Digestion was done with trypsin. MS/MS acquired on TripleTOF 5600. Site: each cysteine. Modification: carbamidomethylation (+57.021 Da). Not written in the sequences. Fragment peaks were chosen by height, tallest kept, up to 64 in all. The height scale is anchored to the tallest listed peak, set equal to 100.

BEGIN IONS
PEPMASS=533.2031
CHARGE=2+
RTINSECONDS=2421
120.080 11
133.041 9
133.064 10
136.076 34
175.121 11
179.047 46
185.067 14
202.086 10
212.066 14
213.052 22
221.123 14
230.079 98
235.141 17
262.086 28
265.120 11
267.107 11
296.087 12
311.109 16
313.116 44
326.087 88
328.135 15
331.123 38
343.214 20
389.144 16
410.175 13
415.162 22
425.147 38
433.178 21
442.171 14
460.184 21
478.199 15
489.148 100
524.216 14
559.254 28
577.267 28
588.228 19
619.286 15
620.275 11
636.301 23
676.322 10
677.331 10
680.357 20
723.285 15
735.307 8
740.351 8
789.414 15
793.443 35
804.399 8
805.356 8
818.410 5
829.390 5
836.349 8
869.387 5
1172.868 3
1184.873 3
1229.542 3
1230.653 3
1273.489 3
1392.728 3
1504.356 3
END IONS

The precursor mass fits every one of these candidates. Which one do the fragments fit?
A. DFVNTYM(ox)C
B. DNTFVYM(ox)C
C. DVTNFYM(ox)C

B
Matched b and y ions per candidate: 4 for A, 7 for B and 4 for C.

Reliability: 0.99
Peak identities: y1 = 179.047; y2 = 326.087; y3 = 489.148; y4 = 588.228; y6 = 836.349; b2 = 230.079; b3 = 331.123; b4 = 478.199; b5 = 577.267; y2-64 = 262.086; b2-18 = 212.066; b2-17 = 213.052; b3-18 = 313.116; b4-18 = 460.184; b5-18 = 559.254; b6-17 = 723.285; a2 = 202.086; internal YM(ox) = 311.109; internal VYM(ox) = 410.175; Imm-F = 120.080; Imm-Y = 136.076